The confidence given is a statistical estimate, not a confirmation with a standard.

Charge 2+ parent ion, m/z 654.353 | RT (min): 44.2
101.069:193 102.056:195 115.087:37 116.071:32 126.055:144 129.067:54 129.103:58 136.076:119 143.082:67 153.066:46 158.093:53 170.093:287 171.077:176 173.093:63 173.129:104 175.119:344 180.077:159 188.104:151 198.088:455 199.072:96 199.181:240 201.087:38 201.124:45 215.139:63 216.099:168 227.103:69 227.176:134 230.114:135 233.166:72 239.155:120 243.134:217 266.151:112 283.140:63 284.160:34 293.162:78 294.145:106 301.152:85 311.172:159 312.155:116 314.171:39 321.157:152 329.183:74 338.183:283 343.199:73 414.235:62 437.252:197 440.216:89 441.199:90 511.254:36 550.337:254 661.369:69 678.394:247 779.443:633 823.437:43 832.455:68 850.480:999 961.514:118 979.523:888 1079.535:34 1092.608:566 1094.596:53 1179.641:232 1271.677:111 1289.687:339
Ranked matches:
1) QSLEATQLVYR (0.99)
Mods: none
Formula: C57H94N16O19
Calculated mass: 1306.6881 Da
Matched intensity: 75%
Bond coverage: 10 of 10
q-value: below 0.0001
Observed mass: 1306.691 Da
Fragment ions: {"175.119": "y1", "338.183": "y2", "437.252": "y3", "550.337": "y4", "678.394": "y5", "779.443": "y6", "850.480": "y7", "979.523": "y8", "1092.608": "y9", "1179.641": "y10", "216.099": "b2", "329.183": "b3", "158.093": "y1-NH3", "321.157": "y2-NH3", "661.369": "y5-NH3", "961.514": "y8-H2O", "198.088": "b2-H2O", "199.072": "b2-NH3", "311.172": "b3-H2O", "312.155": "b3-NH3", "440.216": "b4-H2O", "441.199": "b4-NH3", "511.254": "b5-H2O", "101.069": "a1", "188.104": "a2", "173.093": "int AT", "173.129": "int SL-CO", "201.087": "int EA", "201.124": "int SL", "215.139": "int LE-CO", "230.114": "int TQ", "243.134": "int LE", "283.140": "int ATQ-H2O", "301.152": "int ATQ", "314.171": "int LEA", "343.199": "int TQL", "414.235": "int ATQL", "102.056": "immonium E", "136.076": "immonium Y"}

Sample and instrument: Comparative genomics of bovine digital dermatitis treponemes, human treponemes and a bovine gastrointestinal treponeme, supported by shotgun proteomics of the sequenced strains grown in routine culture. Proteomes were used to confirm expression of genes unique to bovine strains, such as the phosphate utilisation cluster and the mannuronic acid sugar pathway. Experimental condition: material: cell pellet. Proteins were proteolysed with trypsin. Measured on Q Exactive.